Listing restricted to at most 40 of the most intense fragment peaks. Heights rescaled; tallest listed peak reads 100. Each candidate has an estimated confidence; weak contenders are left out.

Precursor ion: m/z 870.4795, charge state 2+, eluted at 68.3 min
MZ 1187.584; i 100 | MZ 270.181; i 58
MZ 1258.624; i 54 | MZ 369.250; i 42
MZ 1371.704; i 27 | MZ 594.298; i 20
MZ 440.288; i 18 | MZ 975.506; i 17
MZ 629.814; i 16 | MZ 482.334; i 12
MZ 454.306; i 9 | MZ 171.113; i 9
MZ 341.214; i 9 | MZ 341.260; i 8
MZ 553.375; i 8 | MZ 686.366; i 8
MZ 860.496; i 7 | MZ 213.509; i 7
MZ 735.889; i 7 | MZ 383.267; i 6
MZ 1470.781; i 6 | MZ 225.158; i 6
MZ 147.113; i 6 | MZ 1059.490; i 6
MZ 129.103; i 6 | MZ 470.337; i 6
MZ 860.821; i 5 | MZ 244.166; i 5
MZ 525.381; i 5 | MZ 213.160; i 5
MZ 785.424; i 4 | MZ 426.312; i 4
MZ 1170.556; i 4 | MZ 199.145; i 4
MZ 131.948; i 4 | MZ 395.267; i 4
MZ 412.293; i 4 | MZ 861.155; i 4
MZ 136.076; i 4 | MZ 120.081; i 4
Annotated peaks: 129.10 y1-H2O | 147.11 y1 | 171.11 b2 | 199.15 internal-VV | 213.16 internal-LV | 270.18 b3 | 369.25 b4 | 383.27 internal-VVIA | 482.33 b5 | 553.38 b6 | 594.30 y11^2 | 629.81 y12^2 | 735.89 y14^2 | 785.42 y15^2 | 975.51 y9 | 1170.56 y11-NH3 | 1187.58 y11 | 1258.62 y12 | 1371.70 y13 | 1470.78 y14
Best candidate: GLVVIAPDTSPRGCNIK
Reliability: 0.90
Modified residues: none
Formula: C75H130N22O23S
Theoretical neutral mass: 1738.9400 Da
Share of listed intensity explained: 76%
Backbone bonds with an ion: 7 of 16
Protein match: S-formylglutathione hydrolase (Esd, Q9R0P3)
Protein positions: 75-91
Protein's organism: Mus musculus
Precursor neutral mass: 1738.944 Da
Termini: one end was not made by the enzyme

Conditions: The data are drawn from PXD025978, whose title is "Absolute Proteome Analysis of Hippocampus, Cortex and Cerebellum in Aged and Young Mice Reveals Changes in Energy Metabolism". The biological source of the sample is Mus musculus. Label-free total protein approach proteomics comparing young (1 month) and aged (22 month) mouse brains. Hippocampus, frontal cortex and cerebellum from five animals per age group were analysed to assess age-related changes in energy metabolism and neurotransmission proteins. Protein digestion was performed with trypsin. Fragmentation: HCD; instrument: Q Exactive HF.